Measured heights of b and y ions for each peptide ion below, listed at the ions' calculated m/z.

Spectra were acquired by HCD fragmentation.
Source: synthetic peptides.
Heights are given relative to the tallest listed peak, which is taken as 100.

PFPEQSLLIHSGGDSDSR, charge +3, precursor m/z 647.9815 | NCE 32
BEGIN PEAKS
175.12 | 30 (y1)
245.13 | 49 (b2)
262.15 | 91 (y2)
459.19 | 28 (y9^2)
464.21 | 26 (y4)
599.28 | 10 (b5)
672.33 | 23 (y13^2)
693.28 | 23 (y7)
736.36 | 24 (y14^2)
780.31 | 62 (y8)
783.38 | 12 (b15^2)
800.88 | 24 (y15^2)
840.90 | 17 (b16^2)
849.41 | 100 (y16^2)
917.37 | 63 (y9)
1030.45 | 28 (y10)
1143.54 | 14 (y11)
1343.66 | 9 (y13)
END PEAKS

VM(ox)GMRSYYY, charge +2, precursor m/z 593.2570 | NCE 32
BEGIN PEAKS
182.08 | 39 (y1)
247.11 | 8 (b2)
304.13 | 5 (b3)
339.66 | 3 (b6^2)
345.14 | 16 (y2)
421.19 | 5 (b7^2)
678.31 | 9 (b6)
751.34 | 6 (y5)
841.37 | 41 (b7)
882.38 | 3 (y6)
939.40 | 100 (y7)
1004.43 | 16 (b8)
1086.44 | 20 (y8)
END PEAKS

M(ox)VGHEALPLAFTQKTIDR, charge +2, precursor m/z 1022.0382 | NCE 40
BEGIN PEAKS
175.12 | 64 (y1)
247.11 | 13 (b2)
304.13 | 10 (b3)
441.19 | 19 (b4)
504.28 | 11 (y4)
570.23 | 14 (b5)
632.37 | 6 (y5)
641.27 | 19 (b6)
861.48 | 7 (y7)
1008.55 | 11 (y8)
1079.58 | 9 (y9)
1289.72 | 100 (y11)
1402.81 | 14 (y12)
1473.84 | 14 (y13)
1602.89 | 9 (y14)
END PEAKS

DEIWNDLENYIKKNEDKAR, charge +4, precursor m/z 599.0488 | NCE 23
BEGIN PEAKS
175.12 | 1 (y1)
245.08 | 34 (b2)
358.16 | 14 (b3)
374.25 | 1 (y3)
460.25 | 1 (y11^3)
503.27 | 1 (y12^3)
540.96 | 2 (y13^3)
544.24 | 4 (b4)
551.32 | 1 (y9^2)
579.30 | 6 (y14^3)
617.32 | 34 (y15^3)
618.32 | 2 (y5)
632.85 | 1 (y10^2)
679.34 | 100 (y16^3)
689.88 | 2 (y11^2)
717.04 | 56 (y17^3)
754.40 | 2 (y12^2)
760.05 | 2 (y18^3)
810.94 | 1 (y13^2)
868.45 | 2 (y14^2)
925.47 | 2 (y15^2)
END PEAKS

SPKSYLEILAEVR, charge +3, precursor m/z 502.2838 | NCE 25
BEGIN PEAKS
157.10 | 1 (b3^2)
175.12 | 2 (y1)
185.09 | 1 (b2)
237.64 | 1 (y4^2)
274.19 | 14 (y2)
294.18 | 18 (y5^2)
313.19 | 1 (b3)
338.69 | 3 (b6^2)
350.72 | 10 (y6^2)
403.23 | 23 (y3)
459.75 | 17 (b8^2)
474.27 | 100 (y4)
516.29 | 5 (b9^2)
551.81 | 2 (b10^2)
563.28 | 8 (b5)
587.35 | 74 (y5)
676.37 | 14 (b6)
700.44 | 21 (y6)
805.41 | 76 (b7)
829.48 | 5 (y7)
918.49 | 47 (b8)
1031.58 | 2 (b9)
END PEAKS

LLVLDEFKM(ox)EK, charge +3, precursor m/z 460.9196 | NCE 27
BEGIN PEAKS
147.11 | 2 (y1)
227.18 | 18 (b2)
276.16 | 1 (y2)
326.24 | 2 (b3)
349.68 | 2 (y5^2)
414.20 | 3 (y6^2)
423.19 | 3 (y3)
439.33 | 1 (b4)
471.72 | 13 (y7^2)
528.26 | 39 (y8^2)
551.29 | 3 (y4)
577.79 | 100 (y9^2)
634.33 | 31 (y10^2)
698.35 | 4 (y5)
827.40 | 4 (y6)
942.42 | 14 (y7)
1055.51 | 5 (y8)
1154.58 | 1 (y9)
END PEAKS

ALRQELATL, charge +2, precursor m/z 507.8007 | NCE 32
BEGIN PEAKS
132.10 | 27 (y1)
185.13 | 4 (b2)
233.15 | 58 (y2)
299.67 | 5 (b5^2)
304.19 | 1 (y3)
341.23 | 8 (b3)
356.21 | 6 (b6^2)
391.73 | 2 (b7^2)
442.25 | 6 (b8^2)
469.29 | 4 (b4)
598.33 | 58 (b5)
711.41 | 62 (b6)
782.45 | 100 (b7)
830.47 | 4 (y7)
883.50 | 22 (b8)
END PEAKS

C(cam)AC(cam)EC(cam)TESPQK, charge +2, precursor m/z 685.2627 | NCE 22
BEGIN PEAKS
147.11 | 21 (y1)
232.08 | 81 (b2)
372.22 | 91 (y3)
392.11 | 37 (b3)
459.26 | 69 (y4)
521.15 | 40 (b4)
569.73 | 49 (y9^2)
588.30 | 28 (y5)
681.18 | 15 (b5)
689.35 | 33 (y6)
849.38 | 50 (y7)
911.27 | 30 (b7)
978.42 | 67 (y8)
998.30 | 34 (b8)
1138.45 | 100 (y9)
1223.41 | 21 (b10)
END PEAKS

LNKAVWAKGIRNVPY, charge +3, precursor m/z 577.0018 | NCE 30
BEGIN PEAKS
182.08 | 6 (y1)
228.13 | 18 (b2)
279.13 | 100 (y2)
356.23 | 4 (b3)
356.71 | 1 (b6^2)
378.20 | 1 (y3)
392.23 | 3 (b7^2)
409.73 | 1 (y7^2)
427.27 | 8 (b4)
456.28 | 1 (b8^2)
473.78 | 9 (y8^2)
484.79 | 1 (b9^2)
509.30 | 6 (y9^2)
526.33 | 7 (b5)
541.33 | 1 (b10^2)
602.34 | 11 (y10^2)
619.38 | 1 (b11^2)
648.35 | 5 (y5)
651.87 | 12 (y11^2)
676.40 | 8 (b12^2)
687.39 | 31 (y12^2)
725.94 | 30 (b13^2)
751.44 | 40 (y13^2)
761.43 | 3 (y6)
774.46 | 1 (b14^2)
783.45 | 6 (b7)
808.46 | 18 (y14^2)
818.45 | 27 (y7)
946.55 | 7 (y8)
968.57 | 1 (b9)
1017.58 | 6 (y9)
1203.66 | 4 (y10)
1302.73 | 2 (y11)
1373.77 | 1 (y12)
END PEAKS

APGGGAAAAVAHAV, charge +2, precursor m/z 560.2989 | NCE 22
BEGIN PEAKS
169.10 | 14 (b2)
189.12 | 3 (y2)
226.12 | 5 (b3)
283.14 | 6 (b4)
326.18 | 11 (y3)
340.16 | 8 (b5)
397.22 | 10 (y4)
411.20 | 17 (b6)
466.24 | 71 (b12^2)
476.25 | 3 (y12^2)
482.24 | 13 (b7)
496.29 | 8 (y5)
501.76 | 100 (b13^2)
524.78 | 92 (y13^2)
553.27 | 10 (b8)
567.32 | 12 (y6)
624.31 | 5 (b9)
638.36 | 13 (y7)
709.40 | 15 (y8)
723.38 | 7 (b10)
780.44 | 4 (y9)
794.42 | 10 (b11)
837.46 | 5 (y10)
894.48 | 3 (y11)
951.50 | 19 (y12)
END PEAKS

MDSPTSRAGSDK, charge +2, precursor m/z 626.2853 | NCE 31
BEGIN PEAKS
147.11 | 8 (y1)
247.07 | 21 (b2)
262.14 | 4 (y2)
334.11 | 9 (b3)
349.17 | 2 (y3)
406.19 | 3 (y4)
411.21 | 1 (y8^2)
459.74 | 35 (y9^2)
477.23 | 3 (y5)
503.25 | 100 (y10^2)
532.21 | 1 (b5)
553.23 | 1 (b11^2)
560.77 | 12 (y11^2)
633.33 | 2 (y6)
720.36 | 6 (y7)
775.34 | 2 (b7)
821.41 | 9 (y8)
846.38 | 2 (b8)
903.40 | 1 (b9)
918.46 | 28 (y9)
990.43 | 3 (b10)
1005.50 | 15 (y10)
1105.46 | 10 (b11)
1120.52 | 11 (y11)
END PEAKS